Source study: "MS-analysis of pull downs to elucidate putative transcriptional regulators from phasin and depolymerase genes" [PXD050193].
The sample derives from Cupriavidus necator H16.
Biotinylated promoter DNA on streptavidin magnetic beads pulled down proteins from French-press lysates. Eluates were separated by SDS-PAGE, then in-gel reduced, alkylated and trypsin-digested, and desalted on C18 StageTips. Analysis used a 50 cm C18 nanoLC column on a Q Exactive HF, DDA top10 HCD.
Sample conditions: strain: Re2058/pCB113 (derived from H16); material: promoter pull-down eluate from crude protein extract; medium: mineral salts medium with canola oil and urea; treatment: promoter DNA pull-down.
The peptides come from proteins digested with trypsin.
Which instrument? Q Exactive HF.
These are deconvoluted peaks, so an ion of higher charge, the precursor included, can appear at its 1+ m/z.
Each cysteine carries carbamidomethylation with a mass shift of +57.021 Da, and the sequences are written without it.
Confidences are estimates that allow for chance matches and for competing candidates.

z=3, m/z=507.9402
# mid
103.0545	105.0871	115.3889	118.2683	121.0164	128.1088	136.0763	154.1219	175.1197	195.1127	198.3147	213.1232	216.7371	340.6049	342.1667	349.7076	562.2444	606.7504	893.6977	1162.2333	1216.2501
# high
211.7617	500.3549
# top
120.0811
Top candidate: [Acetyl]-LGEYGFQNALIVR
Estimated confidence: low, 40%
Precursor neutral mass: 1520.799 Da
Assignments: 120.0811 is imm(F) | 500.3549 is y4 | 175.1197 is y1 | 195.1127 is b2-H2O | 213.1232 is b2 | 342.1667 is b3 | 128.1088 is a1 | 136.0763 is imm(Y) | 562.2444 is b5